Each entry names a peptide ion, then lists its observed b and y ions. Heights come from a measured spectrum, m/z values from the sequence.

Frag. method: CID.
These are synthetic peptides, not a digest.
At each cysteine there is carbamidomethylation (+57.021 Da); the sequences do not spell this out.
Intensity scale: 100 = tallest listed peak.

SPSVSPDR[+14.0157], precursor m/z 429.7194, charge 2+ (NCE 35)
185.092; 21 [b2]
189.135; 9 [y1]
244.627; 2 [y4(2+)]
272.124; 6 [b3]
304.162; 1 [y2]
337.677; 8 [y6(2+)]
371.193; 15 [b4]
386.203; 30 [y7(2+)]
401.214; 35 [y3]
458.225; 8 [b5]
488.246; 100 [y4]
587.315; 18 [y5]
670.304; 8 [b7]
674.347; 39 [y6]

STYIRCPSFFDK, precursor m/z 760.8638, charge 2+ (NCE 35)
262.140; 21 [y2]
352.150; 9 [b3]
370.684; 2 [y6(2+)]
391.187; 5 [b6(2+)]
409.208; 33 [y3]
439.713; 3 [b7(2+)]
465.234; 5 [b4]
483.229; 4 [b8(2+)]
528.750; 3 [y8(2+)]
556.277; 29 [y4]
585.292; 16 [y9(2+)]
621.336; 40 [b5]
630.298; 8 [b10(2+)]
643.309; 12 [y5]
666.824; 60 [y10(2+)]
687.811; 9 [b11(2+)]
717.348; 31 [y11(2+)]
740.361; 52 [y6]
781.366; 29 [b6]
878.419; 11 [b7]
900.392; 33 [y7]
965.451; 36 [b8]
1056.493; 32 [y8]
1112.519; 80 [b9]
1169.577; 19 [y9]
1259.588; 79 [b10]
1332.641; 10 [y10]
1374.615; 100 [b11]

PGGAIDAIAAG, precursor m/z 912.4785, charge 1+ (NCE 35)
283.140; 4 [b4]
396.224; 16 [b5]
511.251; 42 [b6]
582.288; 24 [b7]
695.372; 63 [b8]
766.409; 60 [b9]
837.446; 100 [b10]

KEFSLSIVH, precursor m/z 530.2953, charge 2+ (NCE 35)
156.077; 34 [y1]
255.145; 21 [y2]
258.145; 7 [b2]
346.684; 1 [b6(2+)]
368.229; 8 [y3]
401.727; 1 [y7(2+)]
405.213; 10 [b3]
452.761; 3 [b8(2+)]
455.261; 26 [y4]
466.248; 2 [y8(2+)]
492.245; 6 [b4]
568.345; 14 [y5]
605.329; 13 [b5]
655.377; 25 [y6]
692.361; 8 [b6]
802.446; 74 [y7]
805.445; 21 [b7]
904.514; 100 [b8]
931.488; 77 [y8]

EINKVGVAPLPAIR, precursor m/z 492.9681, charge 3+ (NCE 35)
228.650; 6 [y4(2+)]
243.134; 2 [b2]
333.719; 100 [y6(2+)]
359.240; 2 [y3]
369.237; 30 [y7(2+)]
370.719; 2 [b7(2+)]
406.237; 28 [b8(2+)]
447.282; 6 [y9(2+)]
454.764; 16 [b9(2+)]
456.293; 59 [y4]
496.816; 1 [y10(2+)]
511.306; 9 [b10(2+)]
560.864; 2 [y11(2+)]
569.377; 9 [y5]
584.340; 1 [b5]
617.885; 12 [y12(2+)]
666.430; 92 [y6]
737.467; 4 [y7]
740.430; 5 [b7]
811.467; 12 [b8]

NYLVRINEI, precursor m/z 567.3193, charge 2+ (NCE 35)
261.145; 9 [y2]
278.114; 26 [b2]
323.687; 6 [b5(2+)]
375.187; 6 [y3]
391.198; 43 [b3]
428.766; 85 [y7(2+)]
437.251; 6 [b7(2+)]
488.271; 21 [y4]
490.266; 21 [b4]
501.772; 77 [b8(2+)]
510.298; 28 [y8(2+)]
644.373; 36 [y5]
646.367; 6 [b5]
743.441; 45 [y6]
759.451; 17 [b6]
856.525; 100 [y7]
873.494; 21 [b7]
1002.537; 23 [b8]

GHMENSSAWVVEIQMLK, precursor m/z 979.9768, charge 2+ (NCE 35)
326.128; 10 [b3]
391.237; 12 [y3]
455.171; 14 [b4]
519.296; 22 [y4]
569.214; 16 [b5]
599.769; 1 [b11(2+)]
608.842; 3 [y10(2+)]
632.380; 34 [y5]
656.246; 20 [b6]
664.290; 2 [b12(2+)]
695.874; 2 [y12(2+)]
720.832; 3 [b13(2+)]
743.278; 23 [b7]
752.895; 2 [y13(2+)]
761.423; 83 [y6]
784.862; 5 [b14(2+)]
814.315; 57 [b8]
817.416; 2 [y14(2+)]
850.382; 14 [b15(2+)]
860.491; 98 [y7]
882.937; 10 [y15(2+)]
906.924; 12 [b16(2+)]
951.466; 13 [y16(2+)]
959.559; 78 [y8]
1000.394; 50 [b9]
1099.463; 79 [b10]
1145.639; 100 [y9]
1198.531; 78 [b11]
1216.676; 48 [y10]
1303.708; 50 [y11]
1327.574; 34 [b12]
1390.740; 42 [y12]
1440.658; 46 [b13]
1504.783; 43 [y13]
1568.716; 15 [b14]
1633.825; 35 [y14]
1699.757; 10 [b15]
1764.866; 48 [y15]
1812.841; 7 [b16]

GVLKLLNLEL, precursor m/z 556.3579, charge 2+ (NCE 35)
261.145; 11 [y2]
270.181; 3 [b3]
374.229; 16 [y3]
398.276; 6 [b4]
426.289; 13 [b8(2+)]
478.313; 8 [y8(2+)]
488.271; 56 [y4]
490.811; 100 [b9(2+)]
511.360; 8 [b5]
527.847; 2 [y9(2+)]
601.356; 6 [y5]
624.444; 99 [b6]
714.440; 8 [y6]
738.487; 36 [b7]
842.535; 6 [y7]
851.571; 41 [b8]
955.619; 8 [y8]
980.614; 33 [b9]

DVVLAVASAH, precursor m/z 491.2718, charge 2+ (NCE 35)
156.077; 3 [y1]
215.103; 22 [b2]
227.114; 13 [y2]
314.146; 71 [y3]
384.224; 14 [y8(2+)]
385.183; 36 [y4]
427.255; 31 [b4]
433.758; 4 [y9(2+)]
484.251; 17 [y5]
498.292; 16 [b5]
555.289; 47 [y6]
597.361; 34 [b6]
668.373; 100 [y7]
755.430; 11 [b8]
767.441; 43 [y8]
826.467; 1 [b9]

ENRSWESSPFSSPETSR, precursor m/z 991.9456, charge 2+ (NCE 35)
363.199; 3 [y3]
400.194; 2 [b3]
455.717; 1 [y8(2+)]
487.226; 1 [b4]
488.710; 1 [b8(2+)]
537.236; 2 [b9(2+)]
589.294; 6 [y5]
591.275; 1 [y11(2+)]
610.770; 2 [b10(2+)]
655.797; 3 [y12(2+)]
673.305; 5 [b5]
676.326; 3 [y6]
697.802; 3 [b12(2+)]
746.329; 2 [b13(2+)]
748.836; 3 [y13(2+)]
763.358; 5 [y7]
802.348; 15 [b6]
810.850; 2 [b14(2+)]
870.403; 5 [y15(2+)]
889.380; 4 [b7]
904.890; 2 [b16(2+)]
910.427; 6 [y8]
927.424; 100 [y16(2+)]
976.412; 8 [b8]
1007.479; 12 [y9]
1073.465; 2 [b9]
1094.511; 8 [y10]
1181.543; 19 [y11]
1220.533; 3 [b10]
1307.565; 4 [b11]
1310.586; 5 [y12]
1394.597; 4 [b12]
1496.665; 4 [y13]
1583.697; 5 [y14]
1620.693; 5 [b14]
1808.772; 1 [b16]

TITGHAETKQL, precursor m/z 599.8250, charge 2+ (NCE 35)
260.160; 20 [y2]
309.676; 5 [y5(2+)]
316.187; 7 [b3]
355.677; 5 [b7(2+)]
388.255; 18 [y3]
413.725; 5 [y7(2+)]
470.248; 11 [b9(2+)]
489.303; 21 [y4]
492.759; 66 [y9(2+)]
510.267; 20 [b5]
534.278; 61 [b10(2+)]
581.304; 100 [b6]
689.383; 20 [y6]
710.347; 12 [b7]
811.394; 59 [b8]
826.442; 4 [y7]
883.463; 4 [y8]
939.489; 79 [b9]
984.511; 23 [y9]